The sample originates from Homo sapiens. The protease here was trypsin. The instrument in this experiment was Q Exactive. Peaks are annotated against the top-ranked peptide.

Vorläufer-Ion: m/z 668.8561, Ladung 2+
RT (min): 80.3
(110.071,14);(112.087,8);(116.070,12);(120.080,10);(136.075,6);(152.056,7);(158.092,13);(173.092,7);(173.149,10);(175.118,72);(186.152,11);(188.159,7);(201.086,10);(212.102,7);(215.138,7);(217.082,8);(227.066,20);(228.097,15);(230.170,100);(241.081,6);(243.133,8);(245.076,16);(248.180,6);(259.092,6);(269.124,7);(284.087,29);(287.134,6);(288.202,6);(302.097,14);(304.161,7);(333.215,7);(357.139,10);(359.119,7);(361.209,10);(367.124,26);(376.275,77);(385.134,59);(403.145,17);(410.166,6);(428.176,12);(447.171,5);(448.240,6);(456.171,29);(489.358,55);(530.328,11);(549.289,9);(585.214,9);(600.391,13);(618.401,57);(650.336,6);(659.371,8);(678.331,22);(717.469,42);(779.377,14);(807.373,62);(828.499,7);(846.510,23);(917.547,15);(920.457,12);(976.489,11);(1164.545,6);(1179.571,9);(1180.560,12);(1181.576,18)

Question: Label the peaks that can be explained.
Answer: 175.12 (y1 +R), 304.16 (y2 +Q[Deamidated]), 530.33 (y4 +II), 659.37 (y5 +E), 976.49 (y8 +STE), 361.21 (b1 +[TMT6plex]-M), 448.24 (b2 +S), 549.29 (b3 +T), 678.33 (b4 +E), 807.37 (b5 +E), 920.46 (b6 +I), 158.09 (y1-NH3), 287.13 (y2-NH3), 333.22 (a1), 650.34 (a4), 779.38 (a5), 447.17 (int(STEE)), 112.09 (immonium R-NH3), 230.17 (intact tag)

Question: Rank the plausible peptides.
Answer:
#1 [TMT6plex]-MSTEEIIQ[Deamidated]R (near certain)

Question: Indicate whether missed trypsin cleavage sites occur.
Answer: Zero.

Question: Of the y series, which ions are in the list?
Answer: y1, y2, y4, y5 and y8.

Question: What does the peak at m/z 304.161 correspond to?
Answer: At m/z 304.161: y2, corresponding to the last 2 residues (QR), charge 1+.

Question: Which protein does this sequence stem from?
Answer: 26S proteasome regulatory subunit 6A (PSMC3, P17980), residues 36 to 44.